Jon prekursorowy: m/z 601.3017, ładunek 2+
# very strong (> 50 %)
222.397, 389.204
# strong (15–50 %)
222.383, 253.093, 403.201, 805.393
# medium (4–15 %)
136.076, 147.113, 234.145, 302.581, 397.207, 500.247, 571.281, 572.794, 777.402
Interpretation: LDRDAPHYSK, 0.99
Modified residues: none
Elemental formula: C52H80N16O17
Theoretical neutral mass: 1200.5887 Da
Mass error: +0.1 ppm
Intensity explained: 33%
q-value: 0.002
Protein's organism: Cajanus cajan
Precursor neutral mass: 1200.589 Da
Order taken from the database: L1-D4, P6-H7
Peak annotations: y1 147.113 | y2 234.145 | y3 397.207 | b4 500.247 | b5 571.281 | b7 805.393 | b7++ 403.201 | a7 777.402 | imm(Y) 136.076

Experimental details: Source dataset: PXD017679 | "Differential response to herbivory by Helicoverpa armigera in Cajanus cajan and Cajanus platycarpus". Sample organism: Cajanus cajan. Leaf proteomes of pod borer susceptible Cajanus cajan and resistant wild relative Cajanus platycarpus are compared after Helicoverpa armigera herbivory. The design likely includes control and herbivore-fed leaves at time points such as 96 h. Sample details: material: leaf. The protease here was trypsin. The spectra were recorded on Q Exactive HF.